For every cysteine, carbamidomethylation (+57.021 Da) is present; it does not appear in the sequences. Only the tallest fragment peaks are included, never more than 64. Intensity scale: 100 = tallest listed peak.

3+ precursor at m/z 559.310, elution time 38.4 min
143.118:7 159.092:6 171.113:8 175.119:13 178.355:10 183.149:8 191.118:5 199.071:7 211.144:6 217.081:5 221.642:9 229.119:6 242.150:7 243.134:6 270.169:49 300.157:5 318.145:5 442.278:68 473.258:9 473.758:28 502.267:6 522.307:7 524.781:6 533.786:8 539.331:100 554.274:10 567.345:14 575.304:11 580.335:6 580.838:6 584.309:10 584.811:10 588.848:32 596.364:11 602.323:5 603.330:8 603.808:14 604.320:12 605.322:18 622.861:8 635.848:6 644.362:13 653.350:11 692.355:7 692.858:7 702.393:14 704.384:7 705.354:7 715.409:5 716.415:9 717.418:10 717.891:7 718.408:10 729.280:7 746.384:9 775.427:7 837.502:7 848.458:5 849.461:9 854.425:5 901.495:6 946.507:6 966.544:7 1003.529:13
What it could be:
1) AGLEEPLEQIHK(+43.01)IR (confidence 40%)
Neutral mass: 1674.908 Da
Labelled peaks: {"y3-NH3": 442.278, "y9^2": 588.848, "y1": 175.119, "y10-H2O^2": 644.362, "y4": 596.364, "y3-NH3^2": 221.642, "b3": 242.150, "y7": 966.544, "b7-H2O": 692.355, "y6": 837.502, "y11^2": 717.891, "y9-NH3^2 M+1": 580.838, "y9-NH3^2": 580.335, "int(GLE)": 300.157}

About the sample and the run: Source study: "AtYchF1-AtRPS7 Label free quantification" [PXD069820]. Organism: Arabidopsis thaliana. Sample conditions: material: whole seedlings; time: 11 days old. Protein cleavage by trypsin. Acquired on Orbitrap Fusion Lumos with HCD.